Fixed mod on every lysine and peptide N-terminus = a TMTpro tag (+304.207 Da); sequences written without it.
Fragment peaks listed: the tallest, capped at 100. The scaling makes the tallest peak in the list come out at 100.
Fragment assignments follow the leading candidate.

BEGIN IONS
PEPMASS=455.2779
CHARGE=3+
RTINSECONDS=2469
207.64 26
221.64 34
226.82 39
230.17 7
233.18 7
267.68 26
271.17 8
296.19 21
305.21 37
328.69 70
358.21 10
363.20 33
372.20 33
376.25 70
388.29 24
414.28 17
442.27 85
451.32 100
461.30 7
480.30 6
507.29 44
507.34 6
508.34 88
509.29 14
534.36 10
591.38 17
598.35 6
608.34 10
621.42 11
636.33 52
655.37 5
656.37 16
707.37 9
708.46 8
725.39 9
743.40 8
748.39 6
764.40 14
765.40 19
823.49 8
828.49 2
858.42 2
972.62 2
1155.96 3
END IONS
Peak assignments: 451.32 [y1]; 508.34 [y2]; 442.27 [b1]; 328.69 [b3^2+]; 305.21 [tag ion]; 221.64 [b1^2+]; 363.20 [b4-H2O^2+]; 372.20 [b4^2+]; 414.28 [a1]; 656.37 [b3]; 621.42 [y3]; 725.39 [b4-H2O]; 708.46 [y4]; 271.17 [b2^2+]; 743.40 [b4]; 823.49 [y5]
Matches: {"HVDSIGK": 0.85, "HVDSLGK": 0.15}
The sequence fits with Ile and with Leu.
Molecular formula: C48[13C]14H104N12[15N]4O17 | Calculated mass: 1362.8116 Da | Bonds covered: 6 of 6 | Protein: Uncharacterized protein (Bd0609, Q6MQ72) | Organism: Bdellovibrio bacteriovorus | Precursor neutral mass: 1362.812 Da | Order not shown by the fragments: none
Probable second peptide in the scan: AMEAGM[Oxidation]K, charge 3, m/z 454.58; its peaks: 507.29 [b2]; 598.35 [y2]; 636.33 [b3]; 655.37 [y3]; 707.37 [b4]; 764.40 [b5]

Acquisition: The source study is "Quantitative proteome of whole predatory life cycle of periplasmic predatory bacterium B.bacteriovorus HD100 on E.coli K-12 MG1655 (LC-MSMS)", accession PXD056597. The sample was taken from Bdellovibrio bacteriovorus HD100. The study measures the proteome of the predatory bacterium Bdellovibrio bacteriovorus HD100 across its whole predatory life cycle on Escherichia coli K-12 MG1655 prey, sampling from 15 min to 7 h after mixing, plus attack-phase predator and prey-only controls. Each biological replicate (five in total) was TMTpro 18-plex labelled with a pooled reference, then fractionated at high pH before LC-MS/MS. Conditions of this sample: strain: HD100 and K-12 MG1655; material: cell pellet; genotype: wild type; medium: Ca/HEPES buffer. enzyme=trypsin. Mass spectrometer used: Orbitrap Fusion Lumos.